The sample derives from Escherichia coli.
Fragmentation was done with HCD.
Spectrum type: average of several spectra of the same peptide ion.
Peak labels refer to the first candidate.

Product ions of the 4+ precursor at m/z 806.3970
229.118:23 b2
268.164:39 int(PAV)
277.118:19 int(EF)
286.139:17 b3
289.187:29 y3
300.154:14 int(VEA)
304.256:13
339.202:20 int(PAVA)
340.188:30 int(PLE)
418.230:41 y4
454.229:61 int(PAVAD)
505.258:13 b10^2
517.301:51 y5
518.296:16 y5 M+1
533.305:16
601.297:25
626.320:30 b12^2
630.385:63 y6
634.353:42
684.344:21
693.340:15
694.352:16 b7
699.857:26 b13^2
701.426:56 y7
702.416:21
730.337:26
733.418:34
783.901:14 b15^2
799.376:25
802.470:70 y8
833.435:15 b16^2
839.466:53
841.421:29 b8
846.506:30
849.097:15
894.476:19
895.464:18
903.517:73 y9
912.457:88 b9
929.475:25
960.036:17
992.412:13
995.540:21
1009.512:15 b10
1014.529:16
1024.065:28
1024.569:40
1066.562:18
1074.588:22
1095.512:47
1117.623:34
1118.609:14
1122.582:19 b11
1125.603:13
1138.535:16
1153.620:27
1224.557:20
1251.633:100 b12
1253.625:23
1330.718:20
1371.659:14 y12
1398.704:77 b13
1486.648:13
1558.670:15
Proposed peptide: LDGASLHFAPLEFPAVADF[Dioxidation]EC[Carbamidomethyl]TTALVEAAK
Match probability: 0.99
Modified residues: dioxidation on F19 and carbamidomethylation on C21 | Formula: C145H220N34O47S | Share of listed intensity explained: 57% | Cleavages seen: 19 of 29 | Protein's organism: Escherichia coli | Order taken from the database: L1-D2, A4-H7, P14-A15, A17-D18, F19-C21, A28-K30